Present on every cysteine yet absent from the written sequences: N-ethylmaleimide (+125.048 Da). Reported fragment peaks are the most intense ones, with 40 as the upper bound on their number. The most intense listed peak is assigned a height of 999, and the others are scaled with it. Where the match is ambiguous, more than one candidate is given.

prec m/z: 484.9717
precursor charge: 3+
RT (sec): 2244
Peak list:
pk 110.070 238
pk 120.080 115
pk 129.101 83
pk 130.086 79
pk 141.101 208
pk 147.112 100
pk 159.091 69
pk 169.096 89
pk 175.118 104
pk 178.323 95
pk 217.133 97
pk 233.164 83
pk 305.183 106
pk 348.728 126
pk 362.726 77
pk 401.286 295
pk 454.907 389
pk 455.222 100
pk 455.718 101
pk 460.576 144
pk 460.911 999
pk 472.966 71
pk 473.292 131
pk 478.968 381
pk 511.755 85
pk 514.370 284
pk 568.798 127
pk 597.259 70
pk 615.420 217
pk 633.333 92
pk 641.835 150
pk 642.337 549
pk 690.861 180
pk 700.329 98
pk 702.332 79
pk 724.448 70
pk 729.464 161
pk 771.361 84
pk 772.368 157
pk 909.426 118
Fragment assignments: 175.118 y1+, 401.286 y3+, 514.370 y4+, 615.420 y5+, 729.464 y6+, 724.448 b7+, 362.726 b7++, 478.968 precursor-H2O+++
Best match: LRKPTGANTLLLR (90%)
Formula: C64H117N21O17 | Calculated monoisotopic mass: 1451.8936 Da | Mass error: -0.2 ppm | Explained intensity: 23% | Bonds covered: 5 of 12 | Cleavage: one end was not made by the enzyme

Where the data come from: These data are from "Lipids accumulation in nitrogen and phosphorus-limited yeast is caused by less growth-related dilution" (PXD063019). Organisms in this study: Yarrowia lipolytica and Rhodotorula toruloides. The sample: strain: IFO0880; material: cells; method: label-free data-dependent acquisition, Orbitrap Fusion Lumos. Proteolytic enzyme: trypsin. Fragmentation was carried out by HCD.